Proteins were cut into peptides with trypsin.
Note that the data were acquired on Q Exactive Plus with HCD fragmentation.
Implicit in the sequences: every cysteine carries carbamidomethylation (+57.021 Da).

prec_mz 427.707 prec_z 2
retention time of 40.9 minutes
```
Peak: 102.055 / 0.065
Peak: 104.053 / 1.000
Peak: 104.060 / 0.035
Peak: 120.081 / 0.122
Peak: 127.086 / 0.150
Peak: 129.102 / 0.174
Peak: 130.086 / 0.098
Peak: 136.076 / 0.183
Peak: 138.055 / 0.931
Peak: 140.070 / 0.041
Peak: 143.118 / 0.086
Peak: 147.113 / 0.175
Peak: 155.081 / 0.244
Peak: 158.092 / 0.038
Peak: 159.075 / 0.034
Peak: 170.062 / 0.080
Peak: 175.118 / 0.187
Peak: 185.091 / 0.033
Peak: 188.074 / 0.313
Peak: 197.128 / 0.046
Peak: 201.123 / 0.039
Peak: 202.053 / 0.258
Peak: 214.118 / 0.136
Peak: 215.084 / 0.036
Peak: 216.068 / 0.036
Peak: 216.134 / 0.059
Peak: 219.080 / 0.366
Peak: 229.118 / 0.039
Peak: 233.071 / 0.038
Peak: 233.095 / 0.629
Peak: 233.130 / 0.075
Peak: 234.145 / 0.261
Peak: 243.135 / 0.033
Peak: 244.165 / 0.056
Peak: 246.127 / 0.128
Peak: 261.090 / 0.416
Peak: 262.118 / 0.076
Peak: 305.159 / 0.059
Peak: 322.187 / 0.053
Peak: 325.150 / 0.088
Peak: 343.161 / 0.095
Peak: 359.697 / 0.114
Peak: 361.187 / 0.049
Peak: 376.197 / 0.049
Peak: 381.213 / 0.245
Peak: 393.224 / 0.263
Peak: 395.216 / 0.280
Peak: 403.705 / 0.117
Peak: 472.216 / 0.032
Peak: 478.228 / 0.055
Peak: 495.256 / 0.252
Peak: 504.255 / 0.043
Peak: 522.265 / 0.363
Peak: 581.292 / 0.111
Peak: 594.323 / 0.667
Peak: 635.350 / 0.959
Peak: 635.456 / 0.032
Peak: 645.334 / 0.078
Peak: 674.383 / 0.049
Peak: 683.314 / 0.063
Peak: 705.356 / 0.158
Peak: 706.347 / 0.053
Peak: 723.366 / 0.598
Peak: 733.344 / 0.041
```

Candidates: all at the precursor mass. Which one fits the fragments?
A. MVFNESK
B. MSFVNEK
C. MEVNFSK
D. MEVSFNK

MEVNFSK, candidate C. Matched b and y fragment ions: 3 for A, 3 for B, 7 for C and 5 for D.

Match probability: 0.99
Peak identities:
* 102.055 = imm(E)
* 104.053 = imm(M)
* 120.081 = imm(F)
* 129.102 = y(1)-H2O
* 130.086 = y(1)-NH3
* 147.113 = y(1)
* 201.123 = internal EV-CO
* 214.118 = internal VN
* 216.134 = y(2)-H2O
* 229.118 = internal EV
* 233.095 = a(2)
* 234.145 = y(2)
* 261.090 = b(2)
* 262.118 = internal NF
* 325.150 = internal EVN-H2O
* 343.161 = internal EVN
* 361.187 = internal VNF
* 381.213 = y(3)
* 478.228 = y(4)-NH3
* 495.256 = y(4)
* 594.323 = y(5)
* 705.356 = y(6)-H2O
* 706.347 = y(6)-NH3
* 723.366 = y(6)